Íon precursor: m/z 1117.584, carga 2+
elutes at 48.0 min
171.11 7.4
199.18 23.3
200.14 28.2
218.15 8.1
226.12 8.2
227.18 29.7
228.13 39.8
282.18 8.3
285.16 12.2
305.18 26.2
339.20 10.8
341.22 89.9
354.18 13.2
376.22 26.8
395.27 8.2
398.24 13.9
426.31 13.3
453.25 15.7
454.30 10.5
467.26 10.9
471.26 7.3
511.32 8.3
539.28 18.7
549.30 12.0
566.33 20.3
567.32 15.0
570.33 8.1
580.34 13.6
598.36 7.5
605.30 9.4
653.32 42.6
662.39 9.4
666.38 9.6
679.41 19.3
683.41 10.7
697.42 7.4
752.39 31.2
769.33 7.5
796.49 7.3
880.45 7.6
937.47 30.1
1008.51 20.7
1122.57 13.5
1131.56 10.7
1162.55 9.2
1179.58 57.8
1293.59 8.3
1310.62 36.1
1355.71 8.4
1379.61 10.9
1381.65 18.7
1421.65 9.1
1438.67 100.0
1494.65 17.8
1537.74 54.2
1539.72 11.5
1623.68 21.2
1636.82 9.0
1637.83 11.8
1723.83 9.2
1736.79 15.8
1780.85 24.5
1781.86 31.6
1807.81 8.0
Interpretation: IINIGSVVGAM[+15.9949]GNAGQVNYAAAK (0.90)
PTMs: oxidation on M11
Chemical formula: C96H160N28O31S
Monoisotopic mass: 2233.1525 Da
Intensity explained: 53%
Bond coverage: 10 of 22
Residues whose order the peaks leave open: M11-A21, A22-K23
Identified fragments: y2+ at 218.15; y13+ at 1310.62; y14+ at 1381.65; y15+ at 1438.67; y16+ at 1537.74; y17+ at 1636.82; y18+ at 1723.83; y19+ at 1780.85; b2+ at 227.18; b3+ at 341.22; b4+ at 454.30; b5+ at 511.32; b6+ at 598.36; b7+ at 697.42; b8+ at 796.49; y2-H2O+ at 200.14; y13-NH3+ at 1293.59; y15-NH3+ at 1421.65; b6-H2O+ at 580.34; b7-H2O+ at 679.41; a2+ at 199.18; a4+ at 426.31; internal-IG at 171.11; internal-IN at 228.13; internal-NIG at 285.16; internal-INIG at 398.24; y17+ 13C at 1637.83; y19+ 13C at 1781.86

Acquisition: The protease used was trypsin. Instrument of acquisition: Q Exactive.